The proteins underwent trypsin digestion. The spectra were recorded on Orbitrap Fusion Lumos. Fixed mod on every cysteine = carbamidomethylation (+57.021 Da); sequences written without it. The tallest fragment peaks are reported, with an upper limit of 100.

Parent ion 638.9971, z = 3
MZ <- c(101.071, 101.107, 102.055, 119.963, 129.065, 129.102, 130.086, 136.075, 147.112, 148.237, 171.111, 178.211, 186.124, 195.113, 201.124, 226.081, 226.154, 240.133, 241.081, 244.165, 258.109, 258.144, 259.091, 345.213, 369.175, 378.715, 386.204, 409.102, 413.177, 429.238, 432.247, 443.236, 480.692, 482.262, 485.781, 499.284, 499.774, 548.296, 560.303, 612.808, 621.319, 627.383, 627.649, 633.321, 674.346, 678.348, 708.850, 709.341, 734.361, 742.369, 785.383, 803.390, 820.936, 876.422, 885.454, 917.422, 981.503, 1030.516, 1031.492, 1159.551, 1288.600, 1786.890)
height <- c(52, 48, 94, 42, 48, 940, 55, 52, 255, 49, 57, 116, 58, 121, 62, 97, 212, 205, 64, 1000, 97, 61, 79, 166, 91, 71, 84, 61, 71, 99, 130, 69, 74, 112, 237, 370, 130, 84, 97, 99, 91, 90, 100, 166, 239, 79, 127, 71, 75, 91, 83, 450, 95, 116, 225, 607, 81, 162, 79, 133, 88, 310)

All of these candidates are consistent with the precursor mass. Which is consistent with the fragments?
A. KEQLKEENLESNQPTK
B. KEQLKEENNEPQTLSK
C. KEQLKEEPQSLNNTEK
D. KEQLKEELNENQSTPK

D fits best. Matching b and y ions: 17 for A, 14 for B, 13 for C and 24 for D.

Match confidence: 99%
Interpreted peaks: {"101.07": "imm Q", "101.11": "a1", "102.06": "imm E", "129.10": "y1-H2O", "130.09": "y1-NH3", "147.11": "y1", "226.15": "y2-H2O", "240.13": "b2-H2O", "241.08": "internal EE-H2O", "244.17": "y2", "258.11": "internal EQ", "258.14": "b2", "259.09": "internal EE", "345.21": "y3", "369.18": "b3-NH3", "378.72": "b6(2+)", "386.20": "b3", "432.25": "y4", "443.24": "b7(2+)", "482.26": "b4-NH3", "499.28": "b4", "499.77": "b8(2+)", "548.30": "b9-NH3(2+)", "560.30": "y5", "612.81": "b10-NH3(2+)", "621.32": "b10(2+)", "627.38": "b5", "633.32": "p-NH3(3+)", "674.35": "y6", "678.35": "b11(2+)", "708.85": "y12(2+)", "742.37": "b12(2+)", "785.38": "y7-H2O", "803.39": "y7", "876.42": "b15-NH3(2+)", "885.45": "b7", "917.42": "y8", "1030.52": "y9", "1159.55": "y10", "1288.60": "y11", "1786.89": "y15"}